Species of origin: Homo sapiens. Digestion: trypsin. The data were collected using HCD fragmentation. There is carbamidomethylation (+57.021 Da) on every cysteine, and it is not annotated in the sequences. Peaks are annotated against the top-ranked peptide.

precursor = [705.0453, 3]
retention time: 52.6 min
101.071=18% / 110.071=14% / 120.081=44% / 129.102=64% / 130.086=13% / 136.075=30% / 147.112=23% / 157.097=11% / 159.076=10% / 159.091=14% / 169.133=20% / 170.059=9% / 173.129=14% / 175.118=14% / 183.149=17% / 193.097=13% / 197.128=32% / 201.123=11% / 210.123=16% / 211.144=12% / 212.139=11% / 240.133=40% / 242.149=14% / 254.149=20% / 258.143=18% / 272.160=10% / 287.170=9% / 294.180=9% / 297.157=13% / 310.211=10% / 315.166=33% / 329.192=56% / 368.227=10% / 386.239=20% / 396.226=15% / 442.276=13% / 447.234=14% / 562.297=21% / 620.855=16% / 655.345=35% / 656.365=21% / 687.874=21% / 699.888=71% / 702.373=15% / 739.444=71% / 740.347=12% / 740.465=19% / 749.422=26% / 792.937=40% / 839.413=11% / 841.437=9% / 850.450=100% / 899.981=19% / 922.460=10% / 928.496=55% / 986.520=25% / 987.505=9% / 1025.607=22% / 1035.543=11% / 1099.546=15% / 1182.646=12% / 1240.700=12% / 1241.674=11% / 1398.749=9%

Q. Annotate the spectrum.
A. y17++ at 850.45; y14++ at 699.89; y7 at 739.44; int GV-CO at 129.10; y3 at 329.19; y19++ at 928.50; b3-H2O at 240.13; y16++ at 792.94; b4 at 315.17; y15++ at 749.42; y10 at 1025.61; y13++ at 656.37; y18++ at 899.98; b3 at 258.14; imm(Q) at 101.07; int LP-CO at 183.15; y12++ at 620.86; b5-H2O at 396.23; y1 at 175.12; int SL-CO at 173.13; y4 at 442.28; b4-H2O at 297.16; y12 at 1240.70; int LP at 211.14; int SL at 201.12; int GV at 157.10; int SA at 159.08; a4 at 287.17; y17-H2O++ at 841.44

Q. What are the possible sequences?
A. GSLGVDSVSASQGTKPSLLPGR
Probability: 0.99
Competing matches: none found